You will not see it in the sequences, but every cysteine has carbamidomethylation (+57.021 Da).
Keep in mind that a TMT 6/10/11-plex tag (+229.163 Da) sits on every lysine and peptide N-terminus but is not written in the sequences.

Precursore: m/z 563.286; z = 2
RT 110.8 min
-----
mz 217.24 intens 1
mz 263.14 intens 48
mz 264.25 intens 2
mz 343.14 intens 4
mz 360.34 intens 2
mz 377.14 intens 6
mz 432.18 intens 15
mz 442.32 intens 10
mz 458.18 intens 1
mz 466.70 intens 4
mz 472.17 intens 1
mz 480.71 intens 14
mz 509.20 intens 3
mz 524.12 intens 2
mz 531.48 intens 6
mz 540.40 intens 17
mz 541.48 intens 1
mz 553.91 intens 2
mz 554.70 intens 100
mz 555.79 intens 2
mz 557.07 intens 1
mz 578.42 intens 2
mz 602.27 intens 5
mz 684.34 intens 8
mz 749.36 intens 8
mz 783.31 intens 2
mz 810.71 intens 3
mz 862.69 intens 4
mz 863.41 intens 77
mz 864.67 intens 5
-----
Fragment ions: p-H2O^2 554.70, b(5) 863.41, y(2) 263.14, b(2) 442.32, b(4) 749.36, y(5) 684.34, y(3) 377.14, b(3) 602.27, b(1) 343.14, y(6) 783.31, y(4) 524.12
Candidates: {"IVCM[+15.9949]NPF": "confident, 99%"}
Modifications: oxidation on M4
Backbone bonds with an ion: 5 of 6
Protein match: 60S ribosomal protein L10 (PAPYR_5334, A0ABQ8UHV8)
Position in protein: 199-205
Organism: Paratrimastix pyriformis
Precursor neutral mass: 1124.557 Da
Cleavage: one end was not made by the enzyme
Residues whose order the peaks leave open: P6-F7

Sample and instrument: Source organism: Paratrimastix pyriformis. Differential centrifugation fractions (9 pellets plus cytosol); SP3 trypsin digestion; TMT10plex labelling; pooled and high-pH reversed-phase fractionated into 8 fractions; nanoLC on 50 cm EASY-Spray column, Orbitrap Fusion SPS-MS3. Sample details: material: cells; tmt channels: differential centrifugation subcellular fractions (LOPIT). The proteins were cleaved with trypsin. Instrument = Orbitrap Fusion; fragmentation = CID. MS2 resolution: low (0.5 m/z tolerance).